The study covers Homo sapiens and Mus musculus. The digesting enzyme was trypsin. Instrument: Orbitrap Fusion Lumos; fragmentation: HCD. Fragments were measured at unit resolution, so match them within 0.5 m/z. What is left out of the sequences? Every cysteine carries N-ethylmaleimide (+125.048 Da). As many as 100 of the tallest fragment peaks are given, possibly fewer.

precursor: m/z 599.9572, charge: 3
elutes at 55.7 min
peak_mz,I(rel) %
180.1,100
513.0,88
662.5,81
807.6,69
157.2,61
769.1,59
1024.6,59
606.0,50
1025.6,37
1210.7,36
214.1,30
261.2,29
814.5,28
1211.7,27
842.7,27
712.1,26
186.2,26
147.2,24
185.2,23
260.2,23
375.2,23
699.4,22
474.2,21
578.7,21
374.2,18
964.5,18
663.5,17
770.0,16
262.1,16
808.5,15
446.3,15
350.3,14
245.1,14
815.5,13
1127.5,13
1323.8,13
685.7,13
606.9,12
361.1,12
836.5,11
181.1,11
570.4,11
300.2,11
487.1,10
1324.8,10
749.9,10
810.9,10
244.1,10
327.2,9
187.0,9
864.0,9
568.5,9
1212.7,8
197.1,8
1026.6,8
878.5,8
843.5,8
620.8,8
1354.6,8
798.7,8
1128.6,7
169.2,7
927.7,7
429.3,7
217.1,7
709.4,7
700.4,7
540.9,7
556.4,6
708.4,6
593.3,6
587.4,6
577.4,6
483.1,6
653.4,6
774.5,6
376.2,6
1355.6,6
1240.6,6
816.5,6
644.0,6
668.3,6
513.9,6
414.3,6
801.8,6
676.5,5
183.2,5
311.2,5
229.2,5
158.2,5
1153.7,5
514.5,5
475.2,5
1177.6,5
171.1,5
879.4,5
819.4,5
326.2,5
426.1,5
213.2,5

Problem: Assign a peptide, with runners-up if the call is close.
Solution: ALDEELYKQDSMDLK (prob. 0.99)

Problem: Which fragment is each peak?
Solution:
| m/z | ion |
|---|---|
| 147.2 | y1 |
| 157.2 | a2 |
| 185.2 | b2 |
| 260.2 | y2 |
| 300.2 | b3 |
| 375.2 | y3 |
| 376.2 | y3 isotope |
| 429.3 | b4 |
| 593.3 | y5 |
| 620.8 | y10 2+ |
| 653.4 | b6-H2O |
| 685.7 | y11 2+ |
| 708.4 | y6 |
| 749.9 | y12 2+ |
| 807.6 | y13 2+ |
| 836.5 | y7 |
| 864.0 | y14 2+ |
| 964.5 | y8 |
| 1127.5 | y9 |
| 1128.6 | y9 isotope |
| 1240.6 | y10 |